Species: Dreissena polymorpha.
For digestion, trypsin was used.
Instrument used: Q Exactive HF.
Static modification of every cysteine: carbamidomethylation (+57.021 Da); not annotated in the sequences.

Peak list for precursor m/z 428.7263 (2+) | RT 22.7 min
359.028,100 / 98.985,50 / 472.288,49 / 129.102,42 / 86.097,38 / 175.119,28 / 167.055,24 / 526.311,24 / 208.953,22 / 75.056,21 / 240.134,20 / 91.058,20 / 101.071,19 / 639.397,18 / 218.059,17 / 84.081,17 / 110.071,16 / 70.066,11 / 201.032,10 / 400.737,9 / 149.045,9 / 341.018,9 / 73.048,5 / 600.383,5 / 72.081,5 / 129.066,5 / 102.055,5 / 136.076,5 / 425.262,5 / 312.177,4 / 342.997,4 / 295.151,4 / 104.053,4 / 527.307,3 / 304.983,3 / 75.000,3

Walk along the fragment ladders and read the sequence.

Precursor record: m/z 428.7263 | charge 2+ | neutral mass 855.438 Da.

y ions, from the C-terminus, starting at water plus a proton (19.018):
y1 175.119: +156.101 = R
y2 312.177: +137.058 = H
y3 425.262: +113.085 = L/I
y4 526.311: +101.049 = T
y5 639.397: +113.086 = L/I
MH+ - last y ion: 217.05 = possibly C(+57.02) + G (order not shown)

What the steps support is {217.05}LTLHR; they leave the rest open. L stands for leucine or isoleucine, which have the same mass.

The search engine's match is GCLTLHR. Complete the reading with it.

217.05 Da is GC[Carbamidomethyl], whose residues add up to 217.052.
Its calculated mass is 855.439 Da, and the precursor gives 855.438.

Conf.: 99%
Peak identities: L/I immonium at 86.097 | H immonium at 110.071 | y1 at 175.119 | b2 at 218.059 | y2-NH3 at 295.151 | y2 at 312.177 | y3 at 425.262 | y4 at 526.311 | y5 at 639.397